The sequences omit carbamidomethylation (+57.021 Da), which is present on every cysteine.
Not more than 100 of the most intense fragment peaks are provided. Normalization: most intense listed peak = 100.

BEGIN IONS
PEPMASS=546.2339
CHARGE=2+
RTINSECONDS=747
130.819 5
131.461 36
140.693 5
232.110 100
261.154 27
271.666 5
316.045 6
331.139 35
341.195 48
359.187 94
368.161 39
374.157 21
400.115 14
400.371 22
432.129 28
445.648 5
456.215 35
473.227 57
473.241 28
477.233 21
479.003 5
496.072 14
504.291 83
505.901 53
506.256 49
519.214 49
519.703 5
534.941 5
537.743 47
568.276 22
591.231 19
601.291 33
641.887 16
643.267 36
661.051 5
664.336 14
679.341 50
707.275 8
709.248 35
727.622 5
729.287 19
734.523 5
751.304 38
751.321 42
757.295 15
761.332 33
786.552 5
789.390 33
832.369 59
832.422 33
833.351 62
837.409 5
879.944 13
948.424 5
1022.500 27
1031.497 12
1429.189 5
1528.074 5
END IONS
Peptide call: CVACQNPDK (confident, 99%)
Precursor error: -0.3 ppm | Bonds covered: 5 of 8 | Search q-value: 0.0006 | Protein: E3 SUMO-protein ligase RanBP2 (RANBP2, P49792) | Order not fixed by the main ion series: C1-V2, P7-K9
Labelled peaks: a2 232.110, b3 331.139, y3 359.187, y4-NH3 456.215, y4 473.241, y5 601.291, y6 761.332, y7 832.369

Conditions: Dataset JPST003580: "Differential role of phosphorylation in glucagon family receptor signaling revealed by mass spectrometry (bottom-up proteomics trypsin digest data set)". The sample is from Homo sapiens. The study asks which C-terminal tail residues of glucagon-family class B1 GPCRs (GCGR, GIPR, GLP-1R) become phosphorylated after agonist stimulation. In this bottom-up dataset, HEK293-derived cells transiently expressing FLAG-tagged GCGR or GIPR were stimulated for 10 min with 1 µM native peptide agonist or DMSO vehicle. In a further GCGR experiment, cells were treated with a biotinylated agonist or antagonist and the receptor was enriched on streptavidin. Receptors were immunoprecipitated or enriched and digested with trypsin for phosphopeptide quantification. Sample conditions: strain: FreeStyle 293-F; material: cells; treatment: biotinylated GCGR antagonist; dose: 1 µM; time: 10 min. Proteins were digested with trypsin.